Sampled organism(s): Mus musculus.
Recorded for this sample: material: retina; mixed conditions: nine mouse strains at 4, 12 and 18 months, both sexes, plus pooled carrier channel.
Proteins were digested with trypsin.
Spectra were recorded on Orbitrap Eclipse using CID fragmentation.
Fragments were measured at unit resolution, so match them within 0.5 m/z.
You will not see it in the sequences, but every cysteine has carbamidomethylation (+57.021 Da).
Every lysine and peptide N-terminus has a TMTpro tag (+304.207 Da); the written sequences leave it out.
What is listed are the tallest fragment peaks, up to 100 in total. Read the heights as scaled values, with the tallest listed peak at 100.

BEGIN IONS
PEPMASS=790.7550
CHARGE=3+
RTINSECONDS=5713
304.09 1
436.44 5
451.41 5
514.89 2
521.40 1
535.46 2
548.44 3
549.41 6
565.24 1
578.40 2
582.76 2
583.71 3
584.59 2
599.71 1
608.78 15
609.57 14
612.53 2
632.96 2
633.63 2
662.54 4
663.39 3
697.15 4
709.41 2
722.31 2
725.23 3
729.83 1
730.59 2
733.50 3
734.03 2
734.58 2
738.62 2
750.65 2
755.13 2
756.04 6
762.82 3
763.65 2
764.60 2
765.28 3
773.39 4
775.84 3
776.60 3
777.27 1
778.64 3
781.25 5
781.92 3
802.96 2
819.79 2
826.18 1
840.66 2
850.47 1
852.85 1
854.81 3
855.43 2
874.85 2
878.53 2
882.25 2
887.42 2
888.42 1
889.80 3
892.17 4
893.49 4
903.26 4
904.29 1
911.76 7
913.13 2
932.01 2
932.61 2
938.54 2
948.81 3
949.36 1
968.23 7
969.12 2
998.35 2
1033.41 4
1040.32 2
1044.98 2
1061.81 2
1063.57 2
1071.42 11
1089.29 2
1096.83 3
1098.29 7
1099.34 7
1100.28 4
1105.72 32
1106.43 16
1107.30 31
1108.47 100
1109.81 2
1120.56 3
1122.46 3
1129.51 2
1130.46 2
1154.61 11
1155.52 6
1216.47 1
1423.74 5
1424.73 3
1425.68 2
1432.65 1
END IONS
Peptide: MLLEFTDTSYEEKR
Certainty: 0.90
Molecular formula: C93[13C]14H170N20[15N]4O33S
Bond coverage: 5 of 13
From protein: Glutathione S-transferase Mu 5 (Gstm5, P48774)
Taxon: Mus musculus
Observed mass: 2369.243 Da
Order taken from the database: E4-F5, T6-D7, T8-R14
Marked peaks: 436.44 -> b1, 549.41 -> b2, 608.78 -> y7^2+, 662.54 -> b3, 911.76 -> y12^2+, 938.54 -> b5, 968.23 -> y13^2+, 1154.61 -> b7, 1155.52 -> b7 isotope